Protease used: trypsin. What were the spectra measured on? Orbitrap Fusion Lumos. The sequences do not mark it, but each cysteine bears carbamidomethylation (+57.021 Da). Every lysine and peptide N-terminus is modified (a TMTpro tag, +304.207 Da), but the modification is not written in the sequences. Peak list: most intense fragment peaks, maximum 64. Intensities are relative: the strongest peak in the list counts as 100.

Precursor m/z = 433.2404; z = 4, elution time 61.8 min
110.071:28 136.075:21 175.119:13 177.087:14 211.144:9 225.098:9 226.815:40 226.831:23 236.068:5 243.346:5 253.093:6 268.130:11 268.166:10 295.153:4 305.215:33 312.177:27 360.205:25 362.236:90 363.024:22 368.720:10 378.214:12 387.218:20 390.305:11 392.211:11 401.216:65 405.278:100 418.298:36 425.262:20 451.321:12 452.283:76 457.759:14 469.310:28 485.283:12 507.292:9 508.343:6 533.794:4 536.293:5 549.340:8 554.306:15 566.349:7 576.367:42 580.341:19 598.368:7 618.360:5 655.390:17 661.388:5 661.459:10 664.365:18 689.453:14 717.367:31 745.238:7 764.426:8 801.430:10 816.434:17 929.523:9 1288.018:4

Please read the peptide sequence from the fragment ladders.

Neutral mass 1728.932 Da (precursor m/z 433.2404, 4+).

y series, C-terminal residue first, counted from water plus a proton (19.018):
y1 175.119: +156.101 = R
y2 312.177: +137.058 = H
y3 425.262: +113.085 = L/I
y4 554.306: +129.044 = E
y5 717.367: +163.061 = Y
y6 816.434: +99.067 = V
y7 929.523: +113.089 = L/I
Final y -> MH+: 800.42 = an unassigned stretch

Series: b; read from: N-terminus; start: a proton (1.007):
b1 418.298: +417.291 = L/I with the terminal +304.21
b2 549.340: +131.042 = M
b3 664.365: +115.025 = perhaps D
b4 801.430: +137.065 = H

What the steps support is LM{115.025}HLVYELHR; they leave the rest open. L stands for leucine or isoleucine, which have the same mass.

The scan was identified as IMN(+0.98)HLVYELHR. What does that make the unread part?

N(+0.98) accounts for the 115.025 gap (calc. 115.027).
Its calculated mass is 1728.931 Da, and the precursor gives 1728.932.

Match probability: 0.99
Ion assignments: immonium H 110.071, immonium Y 136.075, y_1 175.119, y_2-NH3 295.153, whole tag 305.215, y_2 312.177, a_1 390.305, b_4-H2O++ 392.211, b_4++ 401.216, b_1 418.298, y_3 425.262, b_5++ 457.759, b_6++ 507.292, y_8++ 533.794, y_4-H2O 536.293, b_2 549.340, y_4 554.306, b_3 664.365, y_5 717.367, b_4 801.430, y_6 816.434, y_7 929.523